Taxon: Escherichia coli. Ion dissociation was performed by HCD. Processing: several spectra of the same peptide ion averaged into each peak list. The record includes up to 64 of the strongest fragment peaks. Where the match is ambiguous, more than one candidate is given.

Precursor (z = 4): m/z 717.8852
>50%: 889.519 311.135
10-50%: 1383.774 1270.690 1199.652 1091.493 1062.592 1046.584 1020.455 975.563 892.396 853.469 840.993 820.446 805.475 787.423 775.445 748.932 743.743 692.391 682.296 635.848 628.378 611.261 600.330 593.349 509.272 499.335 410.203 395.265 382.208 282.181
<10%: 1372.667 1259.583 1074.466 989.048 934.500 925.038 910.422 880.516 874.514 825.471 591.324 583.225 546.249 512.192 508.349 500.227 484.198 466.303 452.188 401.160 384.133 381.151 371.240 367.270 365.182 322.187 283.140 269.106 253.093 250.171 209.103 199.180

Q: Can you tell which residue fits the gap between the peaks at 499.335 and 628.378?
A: The interval measures 129.043 and matches glutamate (E), residue mass 129.043.

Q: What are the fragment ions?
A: 311.135 b3, 889.519 y16^2, 1091.493 b10, 499.335 y4, 410.203 b4, 1020.455 b9, 1062.592 y9, 775.445 y6, 382.208 a4, 1199.652 y10, 282.181 int. PAL, 748.932 y13^2, 692.391 y12^2, 805.475 y14^2, 820.446 y22^3, 1270.690 y11, 593.349 y16^3, 975.563 y8, 840.993 y15^2, 743.743 y20^3, 600.330 y10^2, 509.272 b5, 395.265 int. PALI, 635.848 y11^2, 787.423 y21^3, 628.378 y5, 1383.774 y12, 892.396 b8, 1046.584 y19^2, 853.469 y23^3, 874.514 y7, 1259.583 b12, 269.106 int. MH, 512.192 int. MHDQ, 925.038 y17^2, 546.249 b10^2, 283.140 a3, 452.188 int. HDQA, 253.093 int. HD, 322.187 int. IAH, 1074.466 b10-NH3, 381.151 int. HDQ, 250.171 y4^2, 591.324 y10-H2O^2, 209.103 int. AH, 1372.667 b13, 508.349 int. PALII, 384.133 int. MHD, 880.516 y16-H2O^2

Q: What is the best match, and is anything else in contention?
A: Q[Gln->pyro-Glu]AQVVMHDQAPALIIAHSTVFEPVRK, almost certain